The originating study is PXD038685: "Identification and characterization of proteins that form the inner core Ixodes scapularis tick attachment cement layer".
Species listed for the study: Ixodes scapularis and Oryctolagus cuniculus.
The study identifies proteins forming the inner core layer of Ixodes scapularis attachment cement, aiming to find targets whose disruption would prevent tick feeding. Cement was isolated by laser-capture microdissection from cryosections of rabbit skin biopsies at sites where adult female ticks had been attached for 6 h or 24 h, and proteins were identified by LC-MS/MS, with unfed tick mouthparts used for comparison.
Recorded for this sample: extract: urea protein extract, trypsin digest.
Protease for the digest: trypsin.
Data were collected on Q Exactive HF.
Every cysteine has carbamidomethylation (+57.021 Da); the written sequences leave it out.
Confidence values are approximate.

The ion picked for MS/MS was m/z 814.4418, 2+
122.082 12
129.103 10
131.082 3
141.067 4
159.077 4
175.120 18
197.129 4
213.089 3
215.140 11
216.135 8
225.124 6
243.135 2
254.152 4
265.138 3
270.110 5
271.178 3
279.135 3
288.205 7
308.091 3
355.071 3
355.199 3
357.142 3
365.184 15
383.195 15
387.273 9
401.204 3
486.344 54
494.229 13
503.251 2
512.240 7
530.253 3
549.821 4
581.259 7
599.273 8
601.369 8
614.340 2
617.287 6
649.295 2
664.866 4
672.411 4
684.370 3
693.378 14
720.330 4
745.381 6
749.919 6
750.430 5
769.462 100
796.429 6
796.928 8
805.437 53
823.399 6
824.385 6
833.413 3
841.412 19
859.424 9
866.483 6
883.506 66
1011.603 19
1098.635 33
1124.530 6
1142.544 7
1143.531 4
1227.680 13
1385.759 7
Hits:
1) ELGTESKNPADVVIR 0.99
Modifications: none; Monoisotopic mass: 1626.8577 Da; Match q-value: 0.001; Protein match: Cuticular protein, putative (IscW_ISCW008454, B7PRE4); Residues: 88-102; Taxon: Ixodes scapularis; Observed mass: 1626.869 Da; Specificity: one end was not made by the enzyme; Order taken from the database: none
Peak assignments:
122.082 12 ?
129.103 10 ?
131.082 3 internal-GT-CO
141.067 4 internal-GT-H2O
159.077 4 internal-GT
175.120 18 y1
197.129 4 ?
213.089 3 ?
215.140 11 a2
216.135 8 internal-SK
225.124 6 b2-H2O
243.135 2 b2
254.152 4 ?
265.138 3 ?
270.110 5 ?
271.178 3 y2-NH3
279.135 3 ?
288.205 7 y2
308.091 3 ?
355.071 3 ?
355.199 3 ?
357.142 3 ?
365.184 15 ?
383.195 15 b4-H2O
387.273 9 y3
401.204 3 b4
486.344 54 y4
494.229 13 ?
503.251 2 ?
512.240 7 b5-H2O
530.253 3 b5
549.821 4 y10++
581.259 7 ?
599.273 8 b6-H2O
601.369 8 y5
614.340 2 y11++
617.287 6 b6
649.295 2 ?
664.866 4 y12++
672.411 4 y6
684.370 3 y13-H2O++
693.378 14 y13++
720.330 4 ?
745.381 6 b7
749.919 6 y14++
750.430 5 ?
769.462 100 y7
796.429 6 ?
796.928 8 ?
805.437 53 precursor-H2O++
823.399 6 ?
824.385 6 ?
833.413 3 ?
841.412 19 b8-H2O
859.424 9 b8
866.483 6 y8-NH3
883.506 66 y8
1011.603 19 y9
1098.635 33 y10
1124.530 6 b11-H2O
1142.544 7 b11
1143.531 4 ?
1227.680 13 y11
1385.759 7 y13